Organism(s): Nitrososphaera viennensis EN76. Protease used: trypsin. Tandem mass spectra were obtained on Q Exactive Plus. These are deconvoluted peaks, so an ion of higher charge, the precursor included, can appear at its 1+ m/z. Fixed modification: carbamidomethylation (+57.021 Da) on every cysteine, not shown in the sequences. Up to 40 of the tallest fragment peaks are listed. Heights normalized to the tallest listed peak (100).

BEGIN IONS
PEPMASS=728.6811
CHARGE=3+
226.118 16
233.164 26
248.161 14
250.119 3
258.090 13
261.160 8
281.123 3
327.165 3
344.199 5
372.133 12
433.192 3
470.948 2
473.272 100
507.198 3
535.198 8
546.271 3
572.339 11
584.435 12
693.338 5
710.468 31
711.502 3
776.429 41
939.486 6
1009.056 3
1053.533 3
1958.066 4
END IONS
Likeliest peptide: LFTAMFYPCNYGFVPQTK, 90%
Monoisotopic mass: 2183.0220 Da | Bonds covered: 7 of 17 | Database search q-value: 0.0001 | Protein match: Inorganic pyrophosphatase (ppa, A0A060HJW0) | Location: 46-63 | Organism: Nitrososphaera viennensis | Measured neutral mass: 2183.021 Da
Assigned peaks: 226.12 is internal PQ, 233.16 is a(2), 248.16 is y(2), 258.09 is internal PC, 261.16 is b(2), 327.17 is internal PQT, 344.20 is b(3)-H2O, 372.13 is internal PCN, 473.27 is y(4), 535.20 is internal YPCN, 546.27 is b(5)-H2O, 572.34 is y(5), 693.34 is b(6)-H2O, 776.43 is y(7), 939.49 is y(8), 1053.53 is y(9)